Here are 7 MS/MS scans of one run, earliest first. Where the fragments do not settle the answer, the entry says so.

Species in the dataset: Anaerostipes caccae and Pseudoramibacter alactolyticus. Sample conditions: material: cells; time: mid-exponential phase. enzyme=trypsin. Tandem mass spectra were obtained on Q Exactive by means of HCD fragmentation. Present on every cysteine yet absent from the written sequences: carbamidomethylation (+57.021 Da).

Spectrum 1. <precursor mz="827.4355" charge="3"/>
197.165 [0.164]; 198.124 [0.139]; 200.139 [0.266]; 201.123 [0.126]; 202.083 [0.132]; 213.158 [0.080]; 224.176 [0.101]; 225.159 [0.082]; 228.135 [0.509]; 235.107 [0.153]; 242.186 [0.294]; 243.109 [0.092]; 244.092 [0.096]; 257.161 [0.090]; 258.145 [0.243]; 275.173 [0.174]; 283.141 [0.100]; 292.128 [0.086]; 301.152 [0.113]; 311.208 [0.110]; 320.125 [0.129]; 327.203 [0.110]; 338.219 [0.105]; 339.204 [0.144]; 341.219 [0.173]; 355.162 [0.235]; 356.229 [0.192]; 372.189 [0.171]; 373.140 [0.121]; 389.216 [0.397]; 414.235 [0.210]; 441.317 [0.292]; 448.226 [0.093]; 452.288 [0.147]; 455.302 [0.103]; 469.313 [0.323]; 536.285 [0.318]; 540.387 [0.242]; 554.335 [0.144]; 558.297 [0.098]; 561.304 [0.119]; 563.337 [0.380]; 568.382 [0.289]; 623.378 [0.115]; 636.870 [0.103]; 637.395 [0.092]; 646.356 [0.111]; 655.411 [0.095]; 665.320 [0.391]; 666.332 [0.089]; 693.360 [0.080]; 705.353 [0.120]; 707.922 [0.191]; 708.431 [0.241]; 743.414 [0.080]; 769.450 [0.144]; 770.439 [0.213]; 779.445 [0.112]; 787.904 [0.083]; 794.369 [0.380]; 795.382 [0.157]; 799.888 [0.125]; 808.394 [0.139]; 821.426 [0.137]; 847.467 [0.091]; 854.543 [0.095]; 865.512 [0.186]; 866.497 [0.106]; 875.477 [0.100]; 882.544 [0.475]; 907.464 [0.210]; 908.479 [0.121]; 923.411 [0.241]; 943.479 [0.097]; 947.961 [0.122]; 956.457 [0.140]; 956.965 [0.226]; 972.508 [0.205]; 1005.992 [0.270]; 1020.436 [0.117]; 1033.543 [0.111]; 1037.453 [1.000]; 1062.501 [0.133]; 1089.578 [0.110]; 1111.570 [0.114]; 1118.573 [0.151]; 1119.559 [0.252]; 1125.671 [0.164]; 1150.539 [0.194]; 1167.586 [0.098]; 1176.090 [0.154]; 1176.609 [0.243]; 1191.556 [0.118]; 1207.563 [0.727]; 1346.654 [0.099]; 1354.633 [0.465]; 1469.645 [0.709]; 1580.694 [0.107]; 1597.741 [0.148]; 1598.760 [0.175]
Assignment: KLNIVSNLKDFGINEEEFNQK picked at isotope +1 99%
Modified residues: none; Elemental formula: C110H175N29O36; Protein's organism: Anaerostipes caccae; Observed mass: 2479.285 Da (M+1 peak)
Matched peaks: 1037.453 y8, 1207.563 y10, 1469.645 y12, 228.135 int(LN), 882.544 b8, 1354.633 y11, 389.216 y3, 665.320 y5, 563.337 b10²⁺, 794.369 y6, 469.313 b4, 536.285 y4, 242.186 b2, 441.317 a4, 568.382 b5, 1005.992 y17²⁺, 200.139 int(LN-CO), 1119.559 y19²⁺, 258.145 y2-NH3, 540.387 a5, 923.411 y7, 956.965 y16²⁺ iso1, 770.439 b14-NH3²⁺, 414.235 int(NIVS), 972.508 b17²⁺, 1150.539 y9, 356.229 b3, 865.512 b8-NH3, 275.173 y2, 341.219 int(LNI), 372.189 y3-NH3, 1125.671 b10, 1176.090 y20²⁺, 1597.741 y13, 452.288 b4-NH3, 339.204 b3-NH3, 554.335 b10-H2O²⁺, 769.450 b7, 956.457 y16²⁺, 821.426 p-NH3³⁺, 202.083 int(SN), 320.125 int(DFG), 947.961 y16-NH3²⁺, 1020.436 y8-NH3, 301.152 int(VSN), 327.203 int(NIV), 338.219 b3-H2O, 636.870 b11²⁺, 224.176 b2-H2O, 283.141 int(VSN-H2O), 1167.586 y20-NH3²⁺, 244.092 int(NE), 854.543 a8, 655.411 b6, 637.395 b6-H2O, 243.109 int(NQ), 257.161 y2-H2O, 225.159 b2-NH3, 213.158 int(IV)

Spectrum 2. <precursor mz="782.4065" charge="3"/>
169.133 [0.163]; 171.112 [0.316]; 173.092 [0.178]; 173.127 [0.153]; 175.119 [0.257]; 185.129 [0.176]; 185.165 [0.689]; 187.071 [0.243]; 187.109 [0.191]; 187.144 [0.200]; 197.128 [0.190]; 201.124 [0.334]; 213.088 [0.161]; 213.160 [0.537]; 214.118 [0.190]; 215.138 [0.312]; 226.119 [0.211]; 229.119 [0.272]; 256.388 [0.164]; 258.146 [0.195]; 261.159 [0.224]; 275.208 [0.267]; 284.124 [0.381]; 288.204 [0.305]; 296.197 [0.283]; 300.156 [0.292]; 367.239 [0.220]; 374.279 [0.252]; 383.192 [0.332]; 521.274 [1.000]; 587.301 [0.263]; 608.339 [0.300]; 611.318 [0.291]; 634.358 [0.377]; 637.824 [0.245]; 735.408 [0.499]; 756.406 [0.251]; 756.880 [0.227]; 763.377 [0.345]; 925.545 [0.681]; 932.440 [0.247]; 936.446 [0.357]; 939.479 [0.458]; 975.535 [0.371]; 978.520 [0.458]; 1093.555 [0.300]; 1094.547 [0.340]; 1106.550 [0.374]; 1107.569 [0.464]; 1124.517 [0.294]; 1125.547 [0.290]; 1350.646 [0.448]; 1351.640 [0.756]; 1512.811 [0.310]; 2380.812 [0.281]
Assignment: KGLVEM(ox)FDSTIGAGSVTLPYGGK picked at isotope +2 90%
Modified residues: oxidation on M6; Elemental formula: C104H167N25O34S; Protein's organism: Anaerostipes caccae; Observed mass: 2344.198 Da (M+2 peak)
Matched peaks: 521.274 y5, 735.408 y7, 978.520 y10, 634.358 y6, 936.446 b8, 1124.517 b10, 261.159 y3, 187.109 y2-NH3

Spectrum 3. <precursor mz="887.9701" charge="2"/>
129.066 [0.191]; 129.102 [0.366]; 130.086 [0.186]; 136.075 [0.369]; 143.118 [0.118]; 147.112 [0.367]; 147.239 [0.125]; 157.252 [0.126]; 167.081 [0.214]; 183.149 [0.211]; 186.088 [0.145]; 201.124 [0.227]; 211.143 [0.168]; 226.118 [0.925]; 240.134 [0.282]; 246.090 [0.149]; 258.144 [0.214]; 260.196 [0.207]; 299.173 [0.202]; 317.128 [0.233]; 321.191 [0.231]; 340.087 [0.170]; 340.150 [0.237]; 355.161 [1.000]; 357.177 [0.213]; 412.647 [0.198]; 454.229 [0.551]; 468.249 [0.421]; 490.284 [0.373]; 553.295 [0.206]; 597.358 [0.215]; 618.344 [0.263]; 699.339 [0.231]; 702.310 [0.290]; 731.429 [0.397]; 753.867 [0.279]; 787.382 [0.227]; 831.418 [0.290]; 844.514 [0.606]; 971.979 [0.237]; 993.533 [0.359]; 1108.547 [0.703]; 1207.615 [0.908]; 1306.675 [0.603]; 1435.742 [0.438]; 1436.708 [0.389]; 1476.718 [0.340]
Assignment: LPQEVVDFDIQTIEK picked at isotope +1 99%
Modified residues: none; Elemental formula: C80H128N18O27; Protein's organism: Anaerostipes caccae; Observed mass: 1773.926 Da (M+1 peak)
Matched peaks: 355.161 int(PQE), 1207.615 y10, 1108.547 y9, 1306.675 y11, 454.229 int(PQEV), 1435.742 y12, 468.249 b4, 731.429 y6, 490.284 y4, 147.112 y1, 129.102 y1-H2O, 993.533 y8, 618.344 y5, 321.191 b3-H2O, 258.144 y2-H2O, 357.177 int(QEV), 183.149 a2, 553.295 int(PQEVV), 130.086 y1-NH3, 211.143 b2

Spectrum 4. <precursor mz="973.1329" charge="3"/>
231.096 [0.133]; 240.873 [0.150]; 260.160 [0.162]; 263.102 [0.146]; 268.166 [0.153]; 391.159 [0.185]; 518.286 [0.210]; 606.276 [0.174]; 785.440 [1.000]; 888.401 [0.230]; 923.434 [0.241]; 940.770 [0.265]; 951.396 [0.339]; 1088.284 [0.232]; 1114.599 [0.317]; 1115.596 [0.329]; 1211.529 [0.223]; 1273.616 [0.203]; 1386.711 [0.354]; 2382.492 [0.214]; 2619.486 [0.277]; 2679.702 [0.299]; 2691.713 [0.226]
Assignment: M(ox)KEGYYYFIQFDAETEVPAVLEEK picked at isotope +2 60%
Observed mass: 2916.377 Da (M+2 peak)
Matched peaks: 785.440 y7, 951.396 b7, 1115.596 y10 iso1, 1114.599 y10, 1211.529 b9, 518.286 y4, 391.159 int(QFD), 606.276 b9²⁺, 268.166 int(VPA)

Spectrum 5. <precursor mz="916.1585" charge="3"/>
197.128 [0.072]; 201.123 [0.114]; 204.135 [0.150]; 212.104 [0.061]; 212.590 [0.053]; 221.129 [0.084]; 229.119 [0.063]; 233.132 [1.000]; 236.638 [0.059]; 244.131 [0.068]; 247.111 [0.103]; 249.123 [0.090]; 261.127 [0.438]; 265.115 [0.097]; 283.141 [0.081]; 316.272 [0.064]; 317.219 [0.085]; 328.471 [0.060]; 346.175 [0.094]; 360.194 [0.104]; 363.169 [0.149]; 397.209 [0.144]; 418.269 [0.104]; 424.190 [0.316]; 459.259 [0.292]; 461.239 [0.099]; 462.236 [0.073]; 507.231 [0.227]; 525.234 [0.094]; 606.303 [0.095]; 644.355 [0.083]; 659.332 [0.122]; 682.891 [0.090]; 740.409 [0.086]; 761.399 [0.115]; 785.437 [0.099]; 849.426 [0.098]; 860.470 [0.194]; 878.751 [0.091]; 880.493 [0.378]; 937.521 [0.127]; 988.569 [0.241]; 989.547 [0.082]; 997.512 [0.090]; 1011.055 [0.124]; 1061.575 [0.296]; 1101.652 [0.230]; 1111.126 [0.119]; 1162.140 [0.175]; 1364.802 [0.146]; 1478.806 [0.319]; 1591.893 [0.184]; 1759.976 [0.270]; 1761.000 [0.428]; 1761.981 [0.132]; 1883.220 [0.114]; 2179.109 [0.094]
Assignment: M(ox)IYTVTFNPAIDYVIKVDDLTLGK picked at isotope +1 99%
Modified residues: oxidation on M1; Elemental formula: C127H201N27O38S; Protein's organism: Anaerostipes caccae; Observed mass: 2745.454 Da (M+1 peak)
Matched peaks: 233.132 a2, 261.127 b2, 880.493 y16²⁺, 1478.806 y13, 424.190 b3, 1061.575 y19²⁺, 1759.976 y16, 988.569 y9, 1101.652 y10, 507.231 b4-H2O, 860.470 y8, 1591.893 y14, 204.135 y2, 363.169 int(TFN), 397.209 int(PAID), 937.521 y17²⁺, 1011.055 y18²⁺, 1111.126 y20²⁺, 761.399 y7, 201.123 y4-NH3²⁺, 418.269 y4, 360.194 b3-CH4SO, 461.239 b4-CH4SO, 606.303 b5-H2O, 525.234 b4, 249.123 int(TF), 317.219 y3, 221.129 int(TF-CO), 283.141 int(NPA), 462.236 int(VTFN), 197.128 b2-CH4SO, 229.119 int(ID), 212.104 int(NP)

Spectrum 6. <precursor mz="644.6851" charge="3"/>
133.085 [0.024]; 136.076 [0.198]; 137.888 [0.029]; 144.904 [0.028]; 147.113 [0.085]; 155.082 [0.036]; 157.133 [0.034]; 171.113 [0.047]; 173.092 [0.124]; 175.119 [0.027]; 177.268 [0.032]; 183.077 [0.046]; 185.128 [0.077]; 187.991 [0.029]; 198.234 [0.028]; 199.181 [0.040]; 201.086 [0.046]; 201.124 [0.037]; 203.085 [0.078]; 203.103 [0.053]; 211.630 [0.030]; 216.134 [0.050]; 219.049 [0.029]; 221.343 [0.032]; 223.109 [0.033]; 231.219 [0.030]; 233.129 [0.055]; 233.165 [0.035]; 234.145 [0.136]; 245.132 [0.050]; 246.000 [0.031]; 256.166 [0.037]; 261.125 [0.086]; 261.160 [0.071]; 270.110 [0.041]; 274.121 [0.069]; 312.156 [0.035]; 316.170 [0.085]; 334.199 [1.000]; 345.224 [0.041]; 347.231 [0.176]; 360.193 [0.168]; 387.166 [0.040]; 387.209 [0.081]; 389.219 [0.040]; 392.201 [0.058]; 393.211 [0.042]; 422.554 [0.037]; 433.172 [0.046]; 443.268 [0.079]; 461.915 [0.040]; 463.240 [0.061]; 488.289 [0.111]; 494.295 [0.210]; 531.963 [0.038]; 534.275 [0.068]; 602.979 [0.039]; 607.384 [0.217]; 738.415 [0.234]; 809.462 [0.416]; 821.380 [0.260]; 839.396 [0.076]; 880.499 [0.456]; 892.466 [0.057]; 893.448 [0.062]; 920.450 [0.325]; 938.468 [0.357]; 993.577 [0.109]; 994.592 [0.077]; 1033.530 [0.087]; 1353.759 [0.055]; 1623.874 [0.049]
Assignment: EASYKPYVIAAMIFLSK picked at isotope +1 99%
Modified residues: none; Elemental formula: C92H143N19O24S; Protein's organism: Anaerostipes caccae; Observed mass: 1931.033 Da (M+1 peak)
Matched peaks: 880.499 y8, 809.462 y7, 938.468 b8, 920.450 b8-H2O, 821.380 b7-H2O, 738.415 y6, 607.384 y5, 494.295 y4, 136.076 immonium Y, 347.231 y3, 360.193 int(PYV), 234.145 y2, 173.092 a2, 488.289 y9-H2O²⁺, 993.577 y9, 1033.530 b9-H2O, 261.125 int(PY), 147.113 y1, 316.170 int(AMI), 387.209 int(IAAM), 203.085 int(AM), 185.128 int(IA), 839.396 b7, 261.160 int(IF), 274.121 int(AAM), 463.240 int(AMIF), 392.201 int(MIF), 233.129 int(PY-CO), 245.132 int(MI), 216.134 y2-H2O, 183.077 b2-H2O, 201.086 b2, 433.172 b4-H2O, 270.110 b3-H2O, 389.219 int(YKP), 256.166 int(IAA), 201.124 int(LS), 233.165 int(IF-CO), 157.133 int(IA-CO)

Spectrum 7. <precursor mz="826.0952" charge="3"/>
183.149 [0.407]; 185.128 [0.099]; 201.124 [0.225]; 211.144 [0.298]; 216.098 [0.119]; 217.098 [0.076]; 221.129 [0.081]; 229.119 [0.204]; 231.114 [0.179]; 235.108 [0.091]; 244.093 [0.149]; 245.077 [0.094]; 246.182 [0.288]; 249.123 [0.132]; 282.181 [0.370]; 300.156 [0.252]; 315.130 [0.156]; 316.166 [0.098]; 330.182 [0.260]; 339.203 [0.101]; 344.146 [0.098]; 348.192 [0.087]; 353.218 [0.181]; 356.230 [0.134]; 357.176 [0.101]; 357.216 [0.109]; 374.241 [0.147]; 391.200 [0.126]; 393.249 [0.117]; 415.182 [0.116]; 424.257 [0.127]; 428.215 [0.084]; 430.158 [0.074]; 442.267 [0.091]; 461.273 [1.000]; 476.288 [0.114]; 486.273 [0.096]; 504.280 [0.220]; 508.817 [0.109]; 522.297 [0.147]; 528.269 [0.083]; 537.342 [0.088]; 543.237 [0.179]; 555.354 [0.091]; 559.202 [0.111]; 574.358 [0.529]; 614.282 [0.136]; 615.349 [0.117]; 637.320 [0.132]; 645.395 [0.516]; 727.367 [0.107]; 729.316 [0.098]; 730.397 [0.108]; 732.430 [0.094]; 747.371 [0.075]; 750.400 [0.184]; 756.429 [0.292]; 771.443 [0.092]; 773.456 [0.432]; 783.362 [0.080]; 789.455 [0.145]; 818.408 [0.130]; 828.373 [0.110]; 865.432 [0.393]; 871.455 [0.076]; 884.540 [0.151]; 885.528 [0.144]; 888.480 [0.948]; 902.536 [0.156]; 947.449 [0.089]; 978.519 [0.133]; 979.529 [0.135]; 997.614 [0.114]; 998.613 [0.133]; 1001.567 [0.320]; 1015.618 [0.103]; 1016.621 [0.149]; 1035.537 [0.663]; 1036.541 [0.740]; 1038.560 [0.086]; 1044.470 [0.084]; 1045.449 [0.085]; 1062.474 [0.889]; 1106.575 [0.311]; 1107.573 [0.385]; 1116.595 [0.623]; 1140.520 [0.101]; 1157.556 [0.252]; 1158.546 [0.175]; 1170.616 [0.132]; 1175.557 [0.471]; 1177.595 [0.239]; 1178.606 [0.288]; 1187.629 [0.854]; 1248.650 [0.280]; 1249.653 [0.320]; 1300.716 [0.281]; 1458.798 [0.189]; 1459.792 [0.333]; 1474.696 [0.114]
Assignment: FSVGIENAEDIIADLDQALSQVK picked at isotope +1 99%
Modified residues: none; Elemental formula: C108H175N27O39; Protein's organism: Anaerostipes caccae; Observed mass: 2475.264 Da (M+1 peak)
Matched peaks: 461.273 y4, 888.480 y8, 1062.474 b10, 1187.629 y11, 1116.595 y10, 574.358 y5, 645.395 y6, 1175.557 b11, 773.456 y7, 1001.567 y9, 756.429 y7-NH3, 246.182 y2, 1300.716 y12, 300.156 int(GIE), 1157.556 b11-H2O, 201.124 int(LS), 504.280 b5, 229.119 int(DI), 1158.546 b11-NH3, 315.130 int(ENA), 244.093 int(EN), 374.241 y3, 356.230 y3-H2O, 818.408 b8, 391.200 b4, 216.098 int(SQ), 415.182 int(ADLD), 1474.696 b14, 476.288 a5, 357.216 y3-NH3, 357.176 int(IEN), 185.128 int(IA), 316.166 b3-H2O, 344.146 int(DLD), 486.273 b5-H2O, 245.077 int(ED), 235.108 b2, 947.449 b9, 1045.449 b10-NH3, 428.215 int(IENA), 1044.470 b10-H2O, 217.098 b2-H2O, 871.455 y8-NH3, 747.371 b7, 430.158 int(NAED)